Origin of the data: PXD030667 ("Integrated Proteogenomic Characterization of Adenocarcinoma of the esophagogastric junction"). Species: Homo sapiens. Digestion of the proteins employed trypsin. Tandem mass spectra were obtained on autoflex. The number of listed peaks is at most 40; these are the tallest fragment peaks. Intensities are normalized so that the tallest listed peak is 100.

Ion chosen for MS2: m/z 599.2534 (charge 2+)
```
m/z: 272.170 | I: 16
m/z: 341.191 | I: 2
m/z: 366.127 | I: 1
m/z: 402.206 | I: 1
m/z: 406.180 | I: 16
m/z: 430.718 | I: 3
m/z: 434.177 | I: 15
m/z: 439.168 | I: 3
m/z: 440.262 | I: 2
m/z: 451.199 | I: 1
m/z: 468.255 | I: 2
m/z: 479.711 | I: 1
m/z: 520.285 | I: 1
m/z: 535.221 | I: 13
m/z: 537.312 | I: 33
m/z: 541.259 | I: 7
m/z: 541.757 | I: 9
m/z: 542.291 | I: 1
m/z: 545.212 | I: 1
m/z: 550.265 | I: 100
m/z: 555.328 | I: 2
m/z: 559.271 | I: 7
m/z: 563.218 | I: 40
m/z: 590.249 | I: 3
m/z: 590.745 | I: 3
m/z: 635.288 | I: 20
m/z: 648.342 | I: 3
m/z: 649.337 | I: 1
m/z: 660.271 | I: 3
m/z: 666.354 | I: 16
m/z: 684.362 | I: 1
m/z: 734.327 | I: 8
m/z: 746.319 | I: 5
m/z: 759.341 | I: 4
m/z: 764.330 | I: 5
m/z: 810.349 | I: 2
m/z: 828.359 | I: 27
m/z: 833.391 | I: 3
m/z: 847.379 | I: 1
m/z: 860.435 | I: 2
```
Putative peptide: [Gln->pyro-Glu]-QQGHEPVS[Phospho]PR, 0.99
Elemental formula: C47H73N16O19P
Precursor mass error: -4.4 ppm
Matched intensity: 87%
Backbone bonds with an ion: 7 of 9
From protein: WW domain-containing adapter protein with coiled-coil (WAC, Q9BTA9)
Protein positions: 504-513
Organism: Homo sapiens
Measured neutral mass: 1196.492 Da
Residues whose order the peaks leave open: Q1-Q2, P9-R10
Peaks accounted for:
  272.170 y2 +PR
  439.168 y3 +S[Phospho]
  635.288 y5 +PV
  764.330 y6 +E
  451.199 y7 2+ +H
  479.711 y8 2+ +G
  434.177 b4
  563.218 b5 +E
  660.271 b6 +P
  759.341 b7 +V
  341.191 y3-H3PO4
  440.262 y4-H3PO4
  537.312 y5-H3PO4
  666.354 y6-H3PO4
  746.319 y6-H2O
  402.206 y7-H3PO4 2+
  860.435 y8-H3PO4
  430.718 y8-H3PO4 2+
  535.221 y9-NH3 2+
  545.212 b5-H2O
  828.359 b8-H3PO4
  406.180 a4
  550.265 prec-H3PO4 2+
  590.249 prec-H2O 2+
  590.745 prec-NH3 2+